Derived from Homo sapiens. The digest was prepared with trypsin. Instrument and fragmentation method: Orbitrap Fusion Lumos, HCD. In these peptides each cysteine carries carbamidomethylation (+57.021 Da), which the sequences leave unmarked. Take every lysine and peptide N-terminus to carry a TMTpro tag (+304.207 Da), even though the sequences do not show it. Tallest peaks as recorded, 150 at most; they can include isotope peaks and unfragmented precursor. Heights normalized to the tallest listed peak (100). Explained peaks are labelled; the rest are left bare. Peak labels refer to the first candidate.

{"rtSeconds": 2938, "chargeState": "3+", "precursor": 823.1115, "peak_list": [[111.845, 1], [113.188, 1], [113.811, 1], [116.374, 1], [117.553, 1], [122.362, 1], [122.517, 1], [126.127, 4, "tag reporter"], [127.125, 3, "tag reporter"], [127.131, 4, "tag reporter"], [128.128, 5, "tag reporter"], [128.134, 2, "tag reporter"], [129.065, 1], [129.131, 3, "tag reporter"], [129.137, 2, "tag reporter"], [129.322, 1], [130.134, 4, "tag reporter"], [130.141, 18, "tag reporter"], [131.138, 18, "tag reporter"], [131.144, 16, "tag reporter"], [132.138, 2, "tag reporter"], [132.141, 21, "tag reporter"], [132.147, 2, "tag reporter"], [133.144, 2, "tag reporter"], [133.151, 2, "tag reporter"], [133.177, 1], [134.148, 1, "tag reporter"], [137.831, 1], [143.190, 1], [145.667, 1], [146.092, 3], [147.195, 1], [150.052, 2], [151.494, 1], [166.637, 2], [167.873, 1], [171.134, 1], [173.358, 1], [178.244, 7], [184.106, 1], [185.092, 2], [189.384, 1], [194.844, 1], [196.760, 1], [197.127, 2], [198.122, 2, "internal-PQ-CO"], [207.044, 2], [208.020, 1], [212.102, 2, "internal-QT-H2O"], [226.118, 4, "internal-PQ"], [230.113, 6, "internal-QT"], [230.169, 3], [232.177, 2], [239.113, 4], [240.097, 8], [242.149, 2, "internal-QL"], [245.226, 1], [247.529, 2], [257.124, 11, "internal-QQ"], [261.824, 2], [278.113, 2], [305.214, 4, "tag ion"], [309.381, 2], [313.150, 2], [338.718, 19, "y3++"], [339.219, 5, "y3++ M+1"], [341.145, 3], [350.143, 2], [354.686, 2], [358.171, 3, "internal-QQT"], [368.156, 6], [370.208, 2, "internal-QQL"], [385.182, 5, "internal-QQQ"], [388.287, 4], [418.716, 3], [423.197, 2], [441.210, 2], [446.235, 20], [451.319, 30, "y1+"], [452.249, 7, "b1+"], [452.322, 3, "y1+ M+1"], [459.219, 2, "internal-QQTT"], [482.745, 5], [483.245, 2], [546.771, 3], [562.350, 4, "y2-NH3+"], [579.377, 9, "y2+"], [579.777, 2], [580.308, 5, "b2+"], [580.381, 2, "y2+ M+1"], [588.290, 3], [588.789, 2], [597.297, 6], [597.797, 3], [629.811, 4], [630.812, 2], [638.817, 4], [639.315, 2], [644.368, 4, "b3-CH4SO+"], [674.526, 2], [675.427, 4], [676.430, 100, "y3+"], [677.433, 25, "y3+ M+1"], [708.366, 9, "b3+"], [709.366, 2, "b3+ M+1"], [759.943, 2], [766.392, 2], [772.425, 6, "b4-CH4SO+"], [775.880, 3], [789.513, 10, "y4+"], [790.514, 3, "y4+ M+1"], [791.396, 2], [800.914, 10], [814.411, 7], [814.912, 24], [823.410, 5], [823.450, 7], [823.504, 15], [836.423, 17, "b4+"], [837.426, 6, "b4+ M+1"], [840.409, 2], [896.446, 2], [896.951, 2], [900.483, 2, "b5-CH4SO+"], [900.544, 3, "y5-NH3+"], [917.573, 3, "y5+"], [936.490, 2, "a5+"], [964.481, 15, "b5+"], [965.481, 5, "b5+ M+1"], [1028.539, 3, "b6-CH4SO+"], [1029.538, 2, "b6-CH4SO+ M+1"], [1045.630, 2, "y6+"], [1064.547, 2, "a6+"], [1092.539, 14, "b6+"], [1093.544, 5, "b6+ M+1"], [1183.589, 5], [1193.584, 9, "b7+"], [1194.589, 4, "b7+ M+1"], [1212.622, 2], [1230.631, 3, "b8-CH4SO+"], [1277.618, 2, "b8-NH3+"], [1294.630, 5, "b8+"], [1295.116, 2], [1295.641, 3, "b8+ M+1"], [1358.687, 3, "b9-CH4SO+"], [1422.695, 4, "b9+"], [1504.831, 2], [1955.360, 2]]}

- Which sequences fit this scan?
  M[Oxidation]QQQQQTTQQQLPQK
Assignment confidence: 0.99